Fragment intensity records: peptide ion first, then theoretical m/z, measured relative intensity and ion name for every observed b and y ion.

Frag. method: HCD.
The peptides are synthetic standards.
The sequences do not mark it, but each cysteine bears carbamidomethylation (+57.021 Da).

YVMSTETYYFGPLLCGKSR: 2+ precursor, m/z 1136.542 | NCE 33
175.119 6 y1
262.151 10 y2
263.139 45 b2
390.246 2 y3
394.180 11 b3
447.267 12 y4
481.212 6 b4
607.298 23 y5
649.340 3 y11^2+
711.302 3 b6
720.382 11 y6
781.395 2 y13^2+
812.349 6 b7
930.519 38 y8
939.956 7 y16^2+
975.413 3 b8
987.540 100 y9
1005.477 17 y17^2+
1005.971 13 b17^2+
1134.609 79 y10
1297.672 66 y11
1460.735 32 y12
1561.783 18 y13
1690.826 6 y14
1791.873 3 y15

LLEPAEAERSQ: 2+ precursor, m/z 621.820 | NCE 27
147.076 22 y1
227.175 55 b2
234.108 5 y2
356.218 23 b3
390.210 7 y3
395.688 3 y7^2+
444.215 79 y8^2+
508.736 14 y9^2+
519.252 10 y4
524.308 1 b5
548.785 2 b10^2+
565.278 3 y10^2+
590.289 21 y5
653.350 2 b6
719.332 11 y6
790.369 10 y7
887.422 100 y8
1009.531 2 b9
1016.464 22 y9
1096.563 2 b10

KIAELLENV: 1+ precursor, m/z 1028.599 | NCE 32
118.086 2 y1
232.129 10 y2
242.186 12 b2
313.223 14 b3
361.172 8 y3
442.266 42 b4
474.256 8 y4
555.350 100 b5
587.340 3 y5
668.434 95 b6
797.477 82 b7
911.520 36 b8

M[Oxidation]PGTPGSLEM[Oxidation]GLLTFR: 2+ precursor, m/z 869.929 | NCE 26
175.119 3 y1
245.095 12 b2
302.117 4 b3
322.187 3 y2
403.165 44 b4
423.235 7 y3
536.319 5 y4
557.239 1 b6
668.850 54 y12^2+
706.425 4 y6
719.374 6 y13^2+
747.885 5 y14^2+
796.411 12 y15^2+
853.460 6 y7
886.398 1 b9
982.503 8 y8
1095.587 5 y9
1182.619 4 y10
1239.640 7 y11
1316.622 1 b13
1336.693 100 y12
1437.741 7 y13
1494.762 6 y14
1591.815 2 y15

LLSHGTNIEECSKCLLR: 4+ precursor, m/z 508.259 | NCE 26
175.119 5 y1
227.175 9 b2
288.203 3 y2
362.193 5 b7^2+
388.726 2 y6^2+
401.287 3 y3
418.735 2 b8^2+
436.553 4 y10^3+
468.741 11 y7^2+
483.256 2 b9^2+
533.263 31 y8^2+
561.318 8 y4
572.943 26 y14^3+
597.784 82 y9^2+
601.954 100 y15^3+
609.336 5 b6
639.649 85 y16^3+
654.326 17 y10^2+
689.413 3 y5
711.347 8 y11^2+
723.378 31 b7
761.871 3 y12^2+
776.445 4 y6
790.382 23 y13^2+
836.462 6 b8
858.911 2 y14^2+
936.475 2 y7